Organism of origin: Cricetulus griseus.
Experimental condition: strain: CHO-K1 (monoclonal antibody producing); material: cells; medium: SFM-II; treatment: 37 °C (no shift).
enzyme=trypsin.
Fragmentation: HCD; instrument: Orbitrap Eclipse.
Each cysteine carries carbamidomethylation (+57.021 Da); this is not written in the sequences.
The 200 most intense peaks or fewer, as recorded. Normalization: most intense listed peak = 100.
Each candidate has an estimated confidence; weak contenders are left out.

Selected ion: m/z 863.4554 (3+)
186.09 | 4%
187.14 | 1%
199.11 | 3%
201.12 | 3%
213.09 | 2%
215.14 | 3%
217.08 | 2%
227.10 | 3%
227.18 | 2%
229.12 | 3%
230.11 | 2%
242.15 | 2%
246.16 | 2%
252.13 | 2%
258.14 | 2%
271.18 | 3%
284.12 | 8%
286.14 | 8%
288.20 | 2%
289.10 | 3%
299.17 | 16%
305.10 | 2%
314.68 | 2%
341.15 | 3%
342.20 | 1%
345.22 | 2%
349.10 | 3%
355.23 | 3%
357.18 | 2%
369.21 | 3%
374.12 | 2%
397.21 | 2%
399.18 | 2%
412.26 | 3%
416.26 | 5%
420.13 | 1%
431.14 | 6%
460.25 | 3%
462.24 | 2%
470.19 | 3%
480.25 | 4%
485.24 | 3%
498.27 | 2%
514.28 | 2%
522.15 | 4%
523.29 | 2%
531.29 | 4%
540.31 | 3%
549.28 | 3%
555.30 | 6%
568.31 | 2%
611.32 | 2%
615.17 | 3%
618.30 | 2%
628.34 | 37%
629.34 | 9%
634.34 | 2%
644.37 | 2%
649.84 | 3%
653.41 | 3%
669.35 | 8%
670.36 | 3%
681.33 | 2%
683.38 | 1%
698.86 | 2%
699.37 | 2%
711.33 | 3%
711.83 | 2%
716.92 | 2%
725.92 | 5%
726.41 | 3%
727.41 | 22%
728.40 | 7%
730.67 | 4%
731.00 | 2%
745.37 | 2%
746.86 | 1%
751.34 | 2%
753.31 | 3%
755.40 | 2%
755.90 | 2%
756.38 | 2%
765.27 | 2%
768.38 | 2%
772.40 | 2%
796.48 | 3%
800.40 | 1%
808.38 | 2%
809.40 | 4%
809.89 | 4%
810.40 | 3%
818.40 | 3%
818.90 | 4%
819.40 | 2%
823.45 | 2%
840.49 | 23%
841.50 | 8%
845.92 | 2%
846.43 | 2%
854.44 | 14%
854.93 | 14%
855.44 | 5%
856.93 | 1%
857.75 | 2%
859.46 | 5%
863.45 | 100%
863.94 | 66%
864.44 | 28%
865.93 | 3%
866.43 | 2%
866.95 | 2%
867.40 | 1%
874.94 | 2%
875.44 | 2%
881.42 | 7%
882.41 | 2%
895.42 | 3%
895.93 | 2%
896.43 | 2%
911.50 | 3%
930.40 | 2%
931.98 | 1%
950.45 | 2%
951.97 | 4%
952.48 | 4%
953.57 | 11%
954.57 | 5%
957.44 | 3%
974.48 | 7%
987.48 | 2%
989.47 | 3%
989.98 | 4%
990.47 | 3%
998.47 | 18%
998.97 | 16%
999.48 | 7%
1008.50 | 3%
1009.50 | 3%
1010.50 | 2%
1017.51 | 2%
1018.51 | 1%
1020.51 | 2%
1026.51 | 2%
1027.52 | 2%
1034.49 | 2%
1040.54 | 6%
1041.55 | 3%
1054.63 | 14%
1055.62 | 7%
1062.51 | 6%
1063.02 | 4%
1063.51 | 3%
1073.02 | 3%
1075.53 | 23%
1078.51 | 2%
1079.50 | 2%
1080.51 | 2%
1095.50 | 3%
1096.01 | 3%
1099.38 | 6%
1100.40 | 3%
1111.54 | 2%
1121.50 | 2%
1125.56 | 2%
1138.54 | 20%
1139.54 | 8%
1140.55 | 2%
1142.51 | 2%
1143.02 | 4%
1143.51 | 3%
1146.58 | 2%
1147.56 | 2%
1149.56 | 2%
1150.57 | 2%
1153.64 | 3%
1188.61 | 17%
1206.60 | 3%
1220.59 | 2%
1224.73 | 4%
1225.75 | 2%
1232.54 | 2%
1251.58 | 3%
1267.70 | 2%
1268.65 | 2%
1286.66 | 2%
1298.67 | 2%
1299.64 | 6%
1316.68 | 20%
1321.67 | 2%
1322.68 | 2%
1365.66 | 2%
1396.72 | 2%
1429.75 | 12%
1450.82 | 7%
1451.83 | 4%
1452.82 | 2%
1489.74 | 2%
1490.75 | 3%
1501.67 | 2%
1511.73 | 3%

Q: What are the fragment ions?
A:
416.26  y3 +IQR
531.29  y4 +D
628.34  y5 +P
314.68  y5(2+)
727.41  y6 +V
840.49  y7 +L
953.57  y8 +L
1054.63  y9 +T
1224.73  y11 +GL
1450.82  y13 +PE
725.92  y13(2+)
258.14  b3 +TGV
242.15  b5(2+) +KP
669.35  b7 +DA
1138.54  b11
618.30  b12(2+) +P
711.33  b14(2+) +EG
818.40  b16(2+) +LT
874.94  b17(2+) +L
611.32  y5-17
716.92  y13-18(2+)
369.21  b4-17
1121.50  b11-17
809.40  b16-18(2+)
809.89  b16-17(2+)
865.93  b17-18(2+)
284.12  int(PDA)
341.15  int(PDQ)
357.18  int(DIQ)
397.21  int(PEGL)
629.34  y5 M+1
670.36  b7 M+1
711.83  b14(2+) M+1
726.41  y13(2+) M+1
728.40  y6 M+1
818.90  b16(2+) M+1
819.40  b16(2+) M+2
841.50  y7 M+1
866.43  b17-18(2+) M+1
875.44  b17(2+) M+1
954.57  y8 M+1
1055.62  y9 M+1
1139.54  b11 M+1
1140.55  b11 M+2
1451.83  y13 M+1

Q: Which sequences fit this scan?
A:
1) TGVKPDAPDQEPEGLTLLVPDIQR (very high)